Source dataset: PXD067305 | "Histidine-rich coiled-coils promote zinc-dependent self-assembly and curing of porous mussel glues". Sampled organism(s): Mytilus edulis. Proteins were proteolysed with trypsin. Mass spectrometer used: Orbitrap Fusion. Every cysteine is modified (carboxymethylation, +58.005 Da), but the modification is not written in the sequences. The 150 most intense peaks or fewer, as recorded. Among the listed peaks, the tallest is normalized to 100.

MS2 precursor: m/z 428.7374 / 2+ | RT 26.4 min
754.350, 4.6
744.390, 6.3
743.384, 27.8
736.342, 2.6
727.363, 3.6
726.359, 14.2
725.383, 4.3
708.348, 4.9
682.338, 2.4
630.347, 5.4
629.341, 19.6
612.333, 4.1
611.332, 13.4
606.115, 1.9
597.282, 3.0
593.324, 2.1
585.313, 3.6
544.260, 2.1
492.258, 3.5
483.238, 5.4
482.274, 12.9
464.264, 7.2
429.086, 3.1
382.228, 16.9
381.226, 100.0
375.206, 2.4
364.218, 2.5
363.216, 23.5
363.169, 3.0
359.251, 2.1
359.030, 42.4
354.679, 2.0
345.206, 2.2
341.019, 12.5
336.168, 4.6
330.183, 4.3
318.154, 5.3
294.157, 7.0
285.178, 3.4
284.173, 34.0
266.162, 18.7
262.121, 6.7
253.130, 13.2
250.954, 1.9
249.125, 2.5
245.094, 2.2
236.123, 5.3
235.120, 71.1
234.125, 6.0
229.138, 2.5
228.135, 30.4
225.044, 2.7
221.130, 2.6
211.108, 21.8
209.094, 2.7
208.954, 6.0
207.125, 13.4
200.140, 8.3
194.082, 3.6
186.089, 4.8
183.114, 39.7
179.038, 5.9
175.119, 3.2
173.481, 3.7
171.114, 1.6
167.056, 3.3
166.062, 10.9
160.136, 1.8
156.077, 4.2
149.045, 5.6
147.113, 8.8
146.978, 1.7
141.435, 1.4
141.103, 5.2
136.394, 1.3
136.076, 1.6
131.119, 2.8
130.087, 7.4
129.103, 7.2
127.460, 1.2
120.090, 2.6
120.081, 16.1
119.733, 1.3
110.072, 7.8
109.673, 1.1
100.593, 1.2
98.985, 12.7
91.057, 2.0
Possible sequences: {"LNFTPHK": "99%"}
Mods: none
Chemical formula: C40H61N11O10
Monoisotopic mass: 855.4603 Da
Precursor mass error: -0.0 ppm
Share of listed intensity explained: 68%
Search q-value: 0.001
Measured neutral mass: 855.460 Da
Order taken from the database: none
What each peak is: 381.226: y3, 235.120: int PH, 284.173: y2, 228.135: b2, 743.384: y6, 363.216: y3-H2O, 211.108: b2-NH3, 629.341: y5, 266.162: y2-H2O, 382.228: y3 13C, 120.081: immonium F, 726.359: y6-NH3, 611.332: y5-H2O, 207.125: int PH-CO, 482.274: y4, 147.113: y1, 200.140: a2, 110.072: immonium H, 130.087: y1-NH3, 129.103: y1-H2O, 464.264: y4-H2O, 262.121: int NF, 744.390: y6 13C, 234.125: int NF-CO, 483.238: int FTPH, 630.347: y5 13C, 236.123: int PH 13C, 336.168: int TPH, 725.383: y6-H2O, 612.333: y5-H2O 13C, 727.363: y6-NH3 13C, 285.178: y2 13C, 363.169: int NFT, 221.130: int FT-CO, 364.218: y3-H2O 13C, 229.138: b2 13C, 249.125: int FT, 375.206: b3